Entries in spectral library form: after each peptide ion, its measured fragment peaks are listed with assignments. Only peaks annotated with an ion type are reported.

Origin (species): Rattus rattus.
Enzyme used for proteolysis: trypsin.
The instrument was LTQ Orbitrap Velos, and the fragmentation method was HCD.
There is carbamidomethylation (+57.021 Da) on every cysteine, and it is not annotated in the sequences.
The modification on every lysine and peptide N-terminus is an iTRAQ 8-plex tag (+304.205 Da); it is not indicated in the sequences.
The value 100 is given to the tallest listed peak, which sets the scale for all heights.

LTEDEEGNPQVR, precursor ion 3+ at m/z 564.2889
- 102.055 47 "Imm-E"
- 158.092 9 "y1-NH3"
- 169.061 5 "int(EG-H2O)"
- 172.071 6 "int(GN)"
- 175.119 40 "y1"
- 187.071 2 "int(EG)"
- 198.124 7 "int(PQ-CO)"
- 203.102 9 "int(TE-CO)"
- 213.087 5 "int(TE-H2O)"
- 217.082 9 "int(ED-CO)"
- 226.118 48 "int(PQ)"
- 227.066 11 "int(ED-H2O)"
- 231.098 9 "int(TE)"
- 241.082 10 "int(EE-H2O)"
- 241.640 4 "y4-NH3++"
- 245.077 16 "int(ED)"
- 250.153 19 "y4++"
- 257.160 7 "y2-NH3"
- 259.092 4 "int(EE)"
- 274.187 20 "y2"
- 305.209 17 "whole tag"
- 325.187 12 "int(PQV)"
- 328.114 4 "int(TED-H2O)"
- 346.124 9 "int(TED)"
- 384.235 3 "y3-H2O"
- 385.219 10 "y3-NH3"
- 390.298 14 "a1"
- 397.182 3 "int(GNPQ)"
- 402.246 17 "y3"
- 418.293 72 "b1"
- 481.290 2 "y4-H2O"
- 482.272 23 "y4-NH3"
- 499.298 100 "y4"
- 501.331 28 "b2-H2O"
- 519.341 13 "b2"
- 596.316 5 "y5-NH3"
- 613.341 12 "y5"
- 620.389 4 "a3"
- 630.372 4 "b3-H2O"
- 648.383 13 "b3"
- 653.336 4 "y6-NH3"
- 670.362 50 "y6"
- 745.401 3 "b4-H2O"
- 763.410 34 "b4"
- 781.395 5 "y7-H2O"
- 782.387 4 "y7-H2O isotope"
- 799.404 18 "y7"
- 864.463 4 "a5"
- 892.451 12 "b5"
- 910.439 3 "y8-H2O"
- 911.429 3 "y8-NH3"
- 928.448 5 "y8"
- 1043.476 3 "y9"
- 1192.564 4 "b8"
Conf.: 99%

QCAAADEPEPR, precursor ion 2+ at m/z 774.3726
- 102.055 5 "Imm-E"
- 112.087 7 "Imm-R-NH3"
- 133.043 4 "Imm-C(cam)"
- 143.082 5 "int(AA)"
- 157.108 3 "y1-H2O"
- 158.092 20 "y1-NH3"
- 175.119 57 "y1"
- 187.071 2 "int(AD)"
- 199.108 10 "int(EP-CO)"
- 204.080 5 "int(CA-CO)"
- 209.092 8 "int(EP-H2O)"
- 227.103 12 "int(EP)"
- 232.075 5 "int(CA)"
- 245.077 4 "int(DE)"
- 254.161 7 "y2-H2O"
- 255.145 59 "y2-NH3"
- 258.109 4 "int(AAD)"
- 272.172 100 "y2"
- 303.112 10 "int(CAA)"
- 305.209 2 "whole tag"
- 316.116 2 "int(ADE)"
- 342.126 4 "int(DEP)"
- 383.203 2 "y3-H2O"
- 384.186 2 "y3-NH3"
- 405.273 3 "a1"
- 413.160 3 "int(ADEP)"
- 433.269 17 "b1"
- 481.241 3 "y4-NH3"
- 498.267 24 "y4"
- 565.304 4 "a2"
- 593.300 5 "b2"
- 609.301 4 "y5-H2O"
- 627.309 6 "y5"
- 636.338 3 "a3"
- 664.336 4 "b3"
- 735.372 2 "b4"
Conf.: 99%

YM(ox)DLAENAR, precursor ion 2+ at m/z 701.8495
- 102.055 13 "Imm-E"
- 112.087 17 "Imm-R-NH3"
- 136.076 61 "Imm-Y"
- 158.092 62 "y1-NH3"
- 175.119 100 "y1"
- 229.132 17 "y2-NH3"
- 246.156 21 "y2"
- 297.120 11 "int(AEN-H2O)"
- 300.151 5 "int(DLA)"
- 305.209 5 "whole tag"
- 314.169 4 "int(LAE)"
- 315.131 14 "int(AEN)"
- 343.173 31 "y3-NH3"
- 360.199 39 "y3"
- 386.168 5 "int(AENA)"
- 440.278 16 "a1"
- 468.274 17 "b1"
- 471.228 4 "y4-H2O"
- 472.210 4 "y4-NH3"
- 489.241 10 "y4"
- 551.311 4 "b2-CH4SO"
- 560.278 16 "y5"
- 666.336 24 "b3-CH4SO"
- 673.362 37 "y6"
- 730.335 5 "b3"
- 788.389 6 "y7"
Conf.: 99%